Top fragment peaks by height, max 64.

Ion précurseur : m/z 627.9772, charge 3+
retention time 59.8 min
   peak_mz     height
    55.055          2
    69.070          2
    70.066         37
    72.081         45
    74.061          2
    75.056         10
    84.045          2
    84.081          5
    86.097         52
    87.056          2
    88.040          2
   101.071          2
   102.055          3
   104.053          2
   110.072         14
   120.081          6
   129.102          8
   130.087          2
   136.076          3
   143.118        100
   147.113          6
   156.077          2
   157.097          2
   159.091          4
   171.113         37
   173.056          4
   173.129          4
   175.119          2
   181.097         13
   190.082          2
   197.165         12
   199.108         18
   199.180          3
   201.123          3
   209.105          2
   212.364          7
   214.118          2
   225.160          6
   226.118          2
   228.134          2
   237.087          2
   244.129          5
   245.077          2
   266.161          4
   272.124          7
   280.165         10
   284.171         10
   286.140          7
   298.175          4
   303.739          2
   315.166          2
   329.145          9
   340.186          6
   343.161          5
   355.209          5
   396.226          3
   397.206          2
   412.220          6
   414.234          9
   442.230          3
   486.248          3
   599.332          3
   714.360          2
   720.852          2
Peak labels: 70.07 [P immonium] | 72.08 [V immonium] | 74.06 [y1++] | 84.05 [E-H2O immonium] | 84.08 [K-NH3 immonium] | 86.10 [L/I immonium] | 87.06 [N immonium] | 88.04 [D immonium] | 102.06 [E immonium] | 104.05 [M immonium] | 110.07 [H immonium] | 129.10 [y1-H2O] | 130.09 [y1-NH3] | 143.12 [a2] | 147.11 [y1] | 157.10 [internal GV] | 159.09 [W immonium] | 171.11 [b2] | 173.06 [internal DG] | 173.13 [internal TV-CO] | 181.10 [internal PT-H2O] | 199.11 [internal PT] | 201.12 [internal TV] | 209.11 [internal AH] | 214.12 [internal VN] | 245.08 [internal ED] | 266.16 [y2-H2O] | 272.12 [internal DGV] | 280.17 [internal VPT-H2O] | 284.17 [y2] | 286.14 [b3] | 298.18 [internal VPT] | 315.17 [a4] | 343.16 [b4] | 355.21 [y3] | 412.22 [internal PTVN] | 414.23 [a5] | 442.23 [b5] | 486.25 [y4] | 599.33 [y5] | 714.36 [y6] | 720.85 [y12++]
Potential peptides:
- GIDGVPTVNWEDLMAHK (0.99)
Chemical formula: C83H128N22O26S
Theoretical neutral mass: 1880.9091 Da
Explained intensity: 83%
Bond coverage: 10 of 16
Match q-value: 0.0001
Neutral mass: 1880.910 Da

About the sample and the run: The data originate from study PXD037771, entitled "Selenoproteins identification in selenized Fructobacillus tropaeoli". Sample species: Fructobacillus tropaeoli. Sample conditions: strain: CRL 2034; material: cell-free extract; medium: MRSf; time: 24 h growth; extract: size-exclusion chromatography selenium peak fraction, trypsin digest. Peptides were produced with trypsin as the protease. MS instrument: Q Exactive HF | fragmentation: HCD.